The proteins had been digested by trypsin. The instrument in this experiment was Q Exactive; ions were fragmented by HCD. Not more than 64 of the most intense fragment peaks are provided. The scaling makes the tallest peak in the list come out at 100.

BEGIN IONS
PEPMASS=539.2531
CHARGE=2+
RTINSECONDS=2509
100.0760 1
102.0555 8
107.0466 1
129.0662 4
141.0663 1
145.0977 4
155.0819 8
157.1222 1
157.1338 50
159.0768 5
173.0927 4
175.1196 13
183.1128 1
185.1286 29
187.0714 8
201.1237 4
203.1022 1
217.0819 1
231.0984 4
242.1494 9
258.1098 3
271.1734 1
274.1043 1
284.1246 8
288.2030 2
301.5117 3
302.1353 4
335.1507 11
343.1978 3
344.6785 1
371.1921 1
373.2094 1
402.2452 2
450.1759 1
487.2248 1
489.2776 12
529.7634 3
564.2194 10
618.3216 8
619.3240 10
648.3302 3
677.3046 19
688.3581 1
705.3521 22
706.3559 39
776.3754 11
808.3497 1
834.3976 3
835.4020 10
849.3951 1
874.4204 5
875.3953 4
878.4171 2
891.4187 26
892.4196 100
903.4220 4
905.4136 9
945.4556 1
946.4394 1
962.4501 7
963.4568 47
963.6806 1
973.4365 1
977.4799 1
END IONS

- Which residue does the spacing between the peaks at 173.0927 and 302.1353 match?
  Difference 129.0426, in line with glutamate (E) (residue mass 129.0426).

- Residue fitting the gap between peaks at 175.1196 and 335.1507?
  A residue mass of 160.0306, that of cysteine (C) with carbamidomethylation, matches the observed gap of 160.0311.

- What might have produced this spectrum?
  ATEVLNDC[Carbamidomethyl]R
How sure: 0.99
Next best: n/a

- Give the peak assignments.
  m/z 102.06: imm E
m/z 145.10: a2
m/z 155.08: b2-H2O
m/z 173.09: b2
m/z 175.12: y1
m/z 274.10: y4-NH3 2+
m/z 284.12: b3-H2O
m/z 302.14: b3
m/z 335.15: y2
m/z 450.18: y3
m/z 564.22: y4
m/z 677.30: y5
m/z 776.38: y6
m/z 905.41: y7
Probable co-eluting peptide: LAGESESNLR/2 at m/z 538.27, with b2 185.13, b3 242.15, y2 288.20, b4 371.19, y3 402.25, y4 489.28, y5 618.32, y6 705.35, y7 834.40, y8 891.42, y9 962.45